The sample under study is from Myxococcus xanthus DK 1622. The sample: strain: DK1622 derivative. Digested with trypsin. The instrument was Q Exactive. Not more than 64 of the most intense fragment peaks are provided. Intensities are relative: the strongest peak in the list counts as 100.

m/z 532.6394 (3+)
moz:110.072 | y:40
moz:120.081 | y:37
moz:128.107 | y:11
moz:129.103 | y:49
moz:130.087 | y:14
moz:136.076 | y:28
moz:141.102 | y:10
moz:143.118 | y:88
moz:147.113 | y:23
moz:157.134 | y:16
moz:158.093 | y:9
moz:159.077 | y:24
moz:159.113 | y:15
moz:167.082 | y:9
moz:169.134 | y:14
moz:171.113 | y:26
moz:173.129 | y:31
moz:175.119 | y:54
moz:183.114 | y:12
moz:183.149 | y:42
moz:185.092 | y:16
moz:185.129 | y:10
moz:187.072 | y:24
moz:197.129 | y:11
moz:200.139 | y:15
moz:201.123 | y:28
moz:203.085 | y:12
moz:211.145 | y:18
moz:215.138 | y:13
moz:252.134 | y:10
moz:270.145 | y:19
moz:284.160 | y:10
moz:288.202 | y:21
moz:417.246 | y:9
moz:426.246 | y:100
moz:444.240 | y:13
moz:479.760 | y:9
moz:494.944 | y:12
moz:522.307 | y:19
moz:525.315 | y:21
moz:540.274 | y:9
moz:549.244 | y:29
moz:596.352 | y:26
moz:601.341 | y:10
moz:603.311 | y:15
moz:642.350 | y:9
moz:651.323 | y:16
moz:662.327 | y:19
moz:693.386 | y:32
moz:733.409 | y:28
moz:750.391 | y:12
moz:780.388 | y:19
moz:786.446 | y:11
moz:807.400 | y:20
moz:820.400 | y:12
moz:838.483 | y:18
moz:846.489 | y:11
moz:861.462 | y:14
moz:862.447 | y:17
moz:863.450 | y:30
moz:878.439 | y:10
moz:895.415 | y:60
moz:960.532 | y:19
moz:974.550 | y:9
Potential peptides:
1) LPPSVQQLHAVPPGR | 0.99
Chemical formula: C72H118N22O19 | Monoisotopic mass: 1594.8944 Da | Share of listed intensity explained: 32% | Bonds covered: 10 of 14 | From protein: Glycosyl transferase, group 2 family protein (MXAN_5367, Q1D1F6) | Protein's organism: Myxococcus xanthus | Observed mass: 1594.896 Da | Stretches of unproven order: P3-S4, V5-Q6, P12-G14
Identified fragments: 110.072 imm H | 158.093 y1-NH3 | 175.119 y1 | 183.149 a2 | 211.145 b2 | 252.134 internal PPG | 284.160 internal PSV | 426.246 y4 | 494.944 y14^3+ | 525.315 y5 | 540.274 internal PSVQQ | 596.352 y6 | 601.341 y11^2+ | 693.386 y13^2+ | 733.409 y7 | 846.489 y8 | 974.550 y9